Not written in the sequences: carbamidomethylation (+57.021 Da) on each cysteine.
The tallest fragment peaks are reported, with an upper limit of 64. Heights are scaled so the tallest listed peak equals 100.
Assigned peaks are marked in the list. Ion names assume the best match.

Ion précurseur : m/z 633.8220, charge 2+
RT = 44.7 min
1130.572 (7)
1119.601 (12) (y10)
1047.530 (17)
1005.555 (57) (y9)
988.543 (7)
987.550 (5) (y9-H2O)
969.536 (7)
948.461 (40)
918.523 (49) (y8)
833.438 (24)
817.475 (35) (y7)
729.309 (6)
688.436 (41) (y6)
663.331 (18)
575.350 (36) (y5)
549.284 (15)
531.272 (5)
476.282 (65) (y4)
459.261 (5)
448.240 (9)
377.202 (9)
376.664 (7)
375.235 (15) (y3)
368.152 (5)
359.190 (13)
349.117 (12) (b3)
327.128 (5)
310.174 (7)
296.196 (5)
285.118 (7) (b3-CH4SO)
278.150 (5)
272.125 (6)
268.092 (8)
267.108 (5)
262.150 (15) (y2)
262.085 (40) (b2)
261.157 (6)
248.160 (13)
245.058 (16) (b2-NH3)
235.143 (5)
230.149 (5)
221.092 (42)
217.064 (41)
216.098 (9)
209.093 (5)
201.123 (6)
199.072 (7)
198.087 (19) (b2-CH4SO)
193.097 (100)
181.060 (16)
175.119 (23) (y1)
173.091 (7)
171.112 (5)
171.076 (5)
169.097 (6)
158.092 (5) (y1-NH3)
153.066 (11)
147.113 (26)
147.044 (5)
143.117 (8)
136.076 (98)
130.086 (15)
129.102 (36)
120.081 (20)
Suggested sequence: M(ox)NSTELVTISR
Confidence: confident
Other contenders: nothing close
PTMs: oxidation on M1; Precursor mass error: +0.7 ppm; Matched intensity: 38%; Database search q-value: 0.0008; Measured neutral mass: 1265.629 Da
Another precursor seems to contribute: GYVDGLNTAETK (2+), giving 147.11 (y1) | 221.09 (b2) | 248.16 (y2) | 377.20 (y3) | 448.24 (y4) | 549.28 (y5) | 663.33 (y6) | 833.44 (y8) | 948.46 (y9) | 1047.53 (y10)

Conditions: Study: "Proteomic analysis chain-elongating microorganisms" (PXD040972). Conditions of this sample: organism: Clostridium kluyveri-dominated enrichment culture; material: cell pellet; medium: mineral medium. The peptides result from digestion with trypsin. Instrument = Q Exactive; fragmentation = HCD.